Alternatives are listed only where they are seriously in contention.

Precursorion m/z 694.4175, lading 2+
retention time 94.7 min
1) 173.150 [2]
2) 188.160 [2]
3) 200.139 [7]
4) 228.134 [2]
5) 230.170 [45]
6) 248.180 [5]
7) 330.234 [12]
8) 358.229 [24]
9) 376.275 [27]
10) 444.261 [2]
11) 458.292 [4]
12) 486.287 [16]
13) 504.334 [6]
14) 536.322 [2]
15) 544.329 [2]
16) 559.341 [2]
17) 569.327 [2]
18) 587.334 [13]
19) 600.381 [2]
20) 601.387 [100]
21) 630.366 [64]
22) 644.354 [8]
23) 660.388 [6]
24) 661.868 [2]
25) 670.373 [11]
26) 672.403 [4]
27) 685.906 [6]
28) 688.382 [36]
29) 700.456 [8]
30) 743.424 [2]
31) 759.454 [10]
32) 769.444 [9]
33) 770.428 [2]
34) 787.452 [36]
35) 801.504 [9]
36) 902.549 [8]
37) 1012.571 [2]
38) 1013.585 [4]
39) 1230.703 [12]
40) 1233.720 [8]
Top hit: [TMT6plex]-QQTTVPQK[TMT6plex], 99%
PTMs: a TMT 6/10/11-plex tag on the N-terminus and a TMT 6/10/11-plex tag on K8
Elemental formula: C55[13C]8H108N14[15N]2O18
Calculated mass: 1386.8237 Da
Mass error: -2.3 ppm
Explained intensity: 76%
Bond coverage: 7 of 7
Protein's organism: Homo sapiens
Precursor neutral mass: 1386.820 Da
Ion assignments: whole tag 230.170; a1 330.234; b1 358.229; y1 376.275; a2 458.292; b2 486.287; y2 504.334; a3 559.341; b3-H2O 569.327; b3 587.334; y3 601.387; a4 660.388; b4-H2O 670.373; precursor-NH3++ 685.906; b4 688.382; y4 700.456; a5 759.454; b5-H2O 769.444; b5-NH3 770.428; b5 787.452; y5 801.504; y6 902.549; b7 1012.571; y7-NH3 1013.585

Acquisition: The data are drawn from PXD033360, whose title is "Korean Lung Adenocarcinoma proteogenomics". The sample was sourced from Homo sapiens. Sample conditions: material: lung tissue; clinical group: never-smoker lung adenocarcinoma without EGFR or ALK alteration; extract: tryptic peptides, high-pH reversed-phase fraction, global proteome; fraction: 17. Enzyme: trypsin. Tandem mass spectra were obtained on Q Exactive by means of HCD fragmentation.